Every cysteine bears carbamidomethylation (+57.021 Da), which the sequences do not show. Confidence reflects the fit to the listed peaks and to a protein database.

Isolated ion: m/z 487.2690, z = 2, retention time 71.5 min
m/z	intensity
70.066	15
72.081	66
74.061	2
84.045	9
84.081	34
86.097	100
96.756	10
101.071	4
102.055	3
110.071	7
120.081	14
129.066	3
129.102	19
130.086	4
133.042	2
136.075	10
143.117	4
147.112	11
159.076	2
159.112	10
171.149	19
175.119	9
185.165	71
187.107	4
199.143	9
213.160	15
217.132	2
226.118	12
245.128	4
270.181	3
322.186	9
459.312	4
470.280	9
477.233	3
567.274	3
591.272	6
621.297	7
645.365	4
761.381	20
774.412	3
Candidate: LVGLNSNEK
Confidence: very strong
Modifications: none; Formula: C41H72N12O15; Monoisotopic mass: 972.5240 Da; Mass error: -0.6 ppm; Matched intensity: 67%; Protein match: Class II aldolase/adducin N-terminal domain-containing protein (TRIADDRAFT_64226, B3S6Q8); Precursor neutral mass: 972.523 Da; Residues whose order the peaks leave open: L1-V2, S6-E8
Peaks accounted for: 72.081 = imm V | 84.045 = imm E-H2O | 84.081 = imm K-NH3 | 86.097 = imm L/I | 102.055 = imm E | 129.102 = y1-H2O | 130.086 = y1-NH3 | 147.112 = y1 | 185.165 = a2 | 213.160 = b2 | 270.181 = b3 | 477.233 = y4 | 591.272 = y5 | 761.381 = y7

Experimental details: Source organism: Trichoplax sp. H2. Experimental condition: material: whole animals. Protease for the digest: trypsin. The peptide ions were fragmented by HCD; the mass spectrometer was Q Exactive.